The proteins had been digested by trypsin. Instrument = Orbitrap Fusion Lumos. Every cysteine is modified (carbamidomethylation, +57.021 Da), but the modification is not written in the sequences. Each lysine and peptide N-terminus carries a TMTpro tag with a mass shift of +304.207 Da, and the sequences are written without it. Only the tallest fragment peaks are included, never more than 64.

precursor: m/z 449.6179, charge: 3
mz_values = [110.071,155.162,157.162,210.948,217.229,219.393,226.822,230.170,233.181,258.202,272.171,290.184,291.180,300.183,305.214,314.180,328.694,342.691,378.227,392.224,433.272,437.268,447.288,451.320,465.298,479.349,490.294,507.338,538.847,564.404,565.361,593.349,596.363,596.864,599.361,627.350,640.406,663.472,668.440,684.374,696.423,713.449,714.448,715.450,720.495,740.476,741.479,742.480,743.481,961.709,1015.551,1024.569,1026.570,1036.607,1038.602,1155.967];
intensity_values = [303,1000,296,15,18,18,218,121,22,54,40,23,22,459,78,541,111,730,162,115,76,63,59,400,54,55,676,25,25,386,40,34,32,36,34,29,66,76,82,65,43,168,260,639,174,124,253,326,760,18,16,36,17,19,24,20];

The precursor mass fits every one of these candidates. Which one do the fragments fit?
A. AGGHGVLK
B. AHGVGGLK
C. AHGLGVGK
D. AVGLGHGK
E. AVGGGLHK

It is A, AGGHGVLK. b and y ions with a match: 11 for A, 3 for B, 1 for C, 1 for D and 1 for E.

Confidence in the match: near certain
Fragment ions:
m/z 451.32: y1
m/z 564.40: y2
m/z 663.47: y3
m/z 720.50: y4
m/z 433.27: b2
m/z 490.29: b3
m/z 627.35: b4
m/z 314.18: b4++
m/z 684.37: b5
m/z 342.69: b5++
m/z 392.22: b6++
m/z 599.36: a4
m/z 110.07: immonium H
m/z 305.21: tag ion